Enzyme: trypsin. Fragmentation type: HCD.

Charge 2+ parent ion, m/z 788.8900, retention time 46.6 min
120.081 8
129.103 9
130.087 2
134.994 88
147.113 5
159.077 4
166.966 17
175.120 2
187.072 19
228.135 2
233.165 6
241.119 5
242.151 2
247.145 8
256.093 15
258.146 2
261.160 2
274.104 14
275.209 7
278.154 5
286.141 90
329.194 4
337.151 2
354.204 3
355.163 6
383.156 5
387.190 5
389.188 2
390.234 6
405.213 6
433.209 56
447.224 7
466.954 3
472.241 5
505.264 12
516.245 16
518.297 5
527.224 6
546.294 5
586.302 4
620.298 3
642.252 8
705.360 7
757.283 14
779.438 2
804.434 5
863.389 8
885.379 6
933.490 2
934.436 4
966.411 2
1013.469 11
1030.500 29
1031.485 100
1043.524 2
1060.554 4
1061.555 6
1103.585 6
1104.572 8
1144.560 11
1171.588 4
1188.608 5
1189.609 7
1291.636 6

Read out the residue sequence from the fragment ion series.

Precursor at m/z 788.8900 and 2+, hence neutral mass 1575.765 Da.

y series (read from the C-terminus; start 19.018, water plus a proton):
y1 147.113: +128.095 = K
y2 275.209: +128.096 = K
y3 390.234: +115.025 = D
y4 505.264: +115.030 = possibly D
y 863.389: +358.125 = an open gap
y 934.436: +71.047 = A
y 1031.485: +97.049 = P
y 1144.560: +113.075 = L/I
y 1291.636: +147.076 = F
Last y ion to whole peptide (MH+): 285.14 = possibly E + R, or V + W (order not shown)

Series: b; read from: N-terminus; start: a proton (1.007):
b 187.072: +186.065 = possibly W, or A + D, or E + G (order not shown)
b 286.141: +99.069 = V
b 433.209: +147.068 = F
b 546.294: +113.085 = L/I

Combined: [186.065 Da]VFLPA[358.125 Da][115.030 Da]DKK. These steps give only the mass of each gap. L stands for leucine or isoleucine, which have the same mass.

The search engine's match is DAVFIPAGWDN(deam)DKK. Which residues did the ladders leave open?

DA weighs 186.064, for the gap of 186.065.
GWD weighs 358.128, for the gap of 358.125.
N(deam) weighs 115.027, for the gap of 115.030.
The whole peptide comes to 1575.757 Da, against 1575.765 measured.

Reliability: confident, 99%
Peak annotations:
y1	147.113
y2	275.209
y3	390.234
y4	505.264
y7	863.389
y8	934.436
y9	1031.485
y9++	516.245
y10	1144.560
y11	1291.636
b2	187.072
b3	286.141
b4	433.209
b5	546.294
y1-H2O	129.103
y1-NH3	130.087
y9-H2O	1013.469
a2	159.077
a3	258.146
a4	405.213
a5	518.297
int(FI-CO)	233.165
int(VF)	247.145
int(FI)	261.160
int(PAGWD)	527.224
int(PAGWDN(deam))	642.252
Imm-F	120.081